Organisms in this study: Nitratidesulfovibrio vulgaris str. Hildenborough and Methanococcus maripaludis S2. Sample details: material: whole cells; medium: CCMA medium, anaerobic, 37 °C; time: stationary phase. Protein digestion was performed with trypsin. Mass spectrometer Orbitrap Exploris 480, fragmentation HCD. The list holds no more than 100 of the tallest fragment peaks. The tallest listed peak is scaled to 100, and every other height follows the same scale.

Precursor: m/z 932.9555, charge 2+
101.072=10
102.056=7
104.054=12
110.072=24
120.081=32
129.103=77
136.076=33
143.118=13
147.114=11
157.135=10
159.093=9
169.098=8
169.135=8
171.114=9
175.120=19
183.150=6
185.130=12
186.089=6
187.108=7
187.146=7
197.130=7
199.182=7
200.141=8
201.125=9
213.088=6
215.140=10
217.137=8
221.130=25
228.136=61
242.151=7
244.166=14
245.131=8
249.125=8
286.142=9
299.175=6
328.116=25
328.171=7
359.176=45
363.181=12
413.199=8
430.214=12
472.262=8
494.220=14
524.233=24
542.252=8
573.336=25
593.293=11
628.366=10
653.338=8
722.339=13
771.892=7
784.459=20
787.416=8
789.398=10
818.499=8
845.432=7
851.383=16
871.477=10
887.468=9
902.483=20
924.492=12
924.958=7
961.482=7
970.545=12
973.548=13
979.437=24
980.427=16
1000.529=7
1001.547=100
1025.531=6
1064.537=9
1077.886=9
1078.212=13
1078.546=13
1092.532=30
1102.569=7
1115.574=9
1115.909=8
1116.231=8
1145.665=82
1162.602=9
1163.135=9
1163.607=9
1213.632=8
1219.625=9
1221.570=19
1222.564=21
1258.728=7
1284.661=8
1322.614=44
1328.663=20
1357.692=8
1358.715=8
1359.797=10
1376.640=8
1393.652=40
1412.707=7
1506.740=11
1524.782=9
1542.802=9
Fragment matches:
175.120 → y1
363.181 → y3
494.220 → y4
593.293 → y5
722.339 → y6
851.383 → y7
979.437 → y8
1092.532 → y9
1221.570 → y10
1322.614 → y11
1393.652 → y12
1506.740 → y13
228.136 → b2
359.176 → b3
472.262 → b4
1376.640 → y12-NH3
200.141 → a2
430.214 → internal-NMLA
101.072 → Q immonium
102.056 → E immonium
104.054 → M immonium
1222.564 → y10 isotope
Best match: LNMLATELQEEVMGMR
Match confidence: very high, 99%
Runners-up: none
Modifications: none; Mass error: +3.8 ppm; Explained intensity: 29%; Backbone bonds with an ion: 13 of 15; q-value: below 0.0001; From protein: Chemotaxis protein CheA (cheA, Q6LYR1); Protein's organism: Methanococcus maripaludis; Precursor neutral mass: 1863.896 Da; Residues whose order the peaks leave open: L1-N2, G14-M15